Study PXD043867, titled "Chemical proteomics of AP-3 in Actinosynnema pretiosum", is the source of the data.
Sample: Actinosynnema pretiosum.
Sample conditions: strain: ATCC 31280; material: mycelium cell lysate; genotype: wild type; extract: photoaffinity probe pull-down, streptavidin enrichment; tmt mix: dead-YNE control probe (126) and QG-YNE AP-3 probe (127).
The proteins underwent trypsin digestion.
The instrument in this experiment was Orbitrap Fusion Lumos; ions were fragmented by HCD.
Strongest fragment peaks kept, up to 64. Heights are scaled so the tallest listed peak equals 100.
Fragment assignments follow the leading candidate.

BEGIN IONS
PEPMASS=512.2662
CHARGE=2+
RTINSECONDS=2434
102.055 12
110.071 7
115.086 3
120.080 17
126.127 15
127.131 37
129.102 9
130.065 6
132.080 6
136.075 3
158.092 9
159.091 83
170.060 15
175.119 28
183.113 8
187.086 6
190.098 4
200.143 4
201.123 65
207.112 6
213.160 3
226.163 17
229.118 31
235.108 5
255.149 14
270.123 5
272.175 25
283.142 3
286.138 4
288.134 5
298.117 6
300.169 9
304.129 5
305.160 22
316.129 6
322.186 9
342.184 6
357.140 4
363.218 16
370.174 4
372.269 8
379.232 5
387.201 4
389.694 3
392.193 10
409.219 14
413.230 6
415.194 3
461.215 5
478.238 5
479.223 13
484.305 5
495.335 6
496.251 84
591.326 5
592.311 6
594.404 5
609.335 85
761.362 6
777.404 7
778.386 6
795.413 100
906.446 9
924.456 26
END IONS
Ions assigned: 175.119 is y1+ +R; 322.186 is y2+ +F; 409.219 is y3+ +S; 496.251 is y4+ +S; 609.335 is y5+ +L; 795.413 is y6+ +W; 924.456 is y7+ +E; 229.118 is b2+ +VE; 415.194 is b3+ +W; 158.092 is y1-NH3+; 305.160 is y2-NH3+; 392.193 is y3-NH3+; 478.238 is y4-H2O+; 479.223 is y4-NH3+; 591.326 is y5-H2O+; 592.311 is y5-NH3+; 777.404 is y6-H2O+; 778.386 is y6-NH3+; 389.694 is y6-NH3++; 906.446 is y7-H2O+; 201.123 is a2+; 387.201 is a3+; 207.112 is SF-CO internal; 235.108 is SF internal; 272.175 is WL-CO internal; 288.134 is EW-CO internal; 298.117 is EW-H2O internal; 300.169 is WL internal; 316.129 is EW internal; 102.055 is Imm-E; 120.080 is Imm-F; 159.091 is Imm-W
Matches: {"VEWLSSFR": "high, 99%"}
Calculated monoisotopic mass: 1022.5185 Da | Precursor error: -0.7 ppm | Cleavages seen: 7 of 7 | Observed mass: 1022.518 Da